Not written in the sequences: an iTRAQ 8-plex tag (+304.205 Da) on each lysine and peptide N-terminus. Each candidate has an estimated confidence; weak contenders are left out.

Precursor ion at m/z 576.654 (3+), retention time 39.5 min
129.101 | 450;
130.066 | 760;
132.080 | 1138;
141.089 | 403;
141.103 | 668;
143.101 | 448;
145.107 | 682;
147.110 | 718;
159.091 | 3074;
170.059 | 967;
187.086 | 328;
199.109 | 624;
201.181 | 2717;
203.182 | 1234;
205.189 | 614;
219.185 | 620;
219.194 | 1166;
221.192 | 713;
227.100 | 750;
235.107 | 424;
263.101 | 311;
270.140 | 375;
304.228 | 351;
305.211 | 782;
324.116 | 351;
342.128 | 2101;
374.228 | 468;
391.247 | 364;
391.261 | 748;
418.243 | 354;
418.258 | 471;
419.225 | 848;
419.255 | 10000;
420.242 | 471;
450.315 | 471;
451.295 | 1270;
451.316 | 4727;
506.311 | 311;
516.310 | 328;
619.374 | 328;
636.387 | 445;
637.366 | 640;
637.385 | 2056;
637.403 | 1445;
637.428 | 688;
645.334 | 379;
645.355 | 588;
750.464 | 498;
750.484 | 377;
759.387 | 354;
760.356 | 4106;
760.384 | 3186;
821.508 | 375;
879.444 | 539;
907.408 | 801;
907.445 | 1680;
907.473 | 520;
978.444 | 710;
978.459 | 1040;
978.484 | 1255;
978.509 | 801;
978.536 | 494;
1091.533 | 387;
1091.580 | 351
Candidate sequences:
1. NPEDFALWK: 99%
Mods: only the fixed ones | Calculated mass: 1726.9504 Da | Share of listed intensity explained: 50% | Backbone bonds with an ion: 8 of 8 | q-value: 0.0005 | Neutral mass: 1726.940 Da | Order not fixed by the main ion series: none
Ion assignments:
ion	m/z
y1	451.316
y2	637.403
y3	750.484
y4	821.508
b1	419.255
b2	516.310
b3	645.355
b4	760.384
b5	907.445
b6	978.484
b7	1091.580
a1	391.261
a5	879.444
internal PE-CO	199.109
internal PE	227.100
internal DF-CO	235.107
internal DF	263.101
internal PED-H2O	324.116
internal PED	342.128
Imm-W	159.091
tag ion	305.211

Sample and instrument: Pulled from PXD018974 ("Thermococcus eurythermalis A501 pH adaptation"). Species sampled: Thermococcus eurythermalis. The proteome of the piezophilic hyperthermophilic archaeon Thermococcus eurythermalis A501 was profiled to study cross-stress adaptation. This dataset covers pH adaptation: cells grown at low pH (pH 4) or high pH (pH 9), compared with optimal conditions (85°C, pH 7, 2.3% NaCl), with four replicate cultures per condition quantified by 8-plex iTRAQ. Recorded for this sample: strain: A501; material: cells; medium: Thermococcales rich medium; time: mid-exponential phase; mixed conditions: pH 4, pH 7 (control), pH 9; genome: CP008887-CP008888. The proteins were cleaved with trypsin. Instrument: TripleTOF 5600.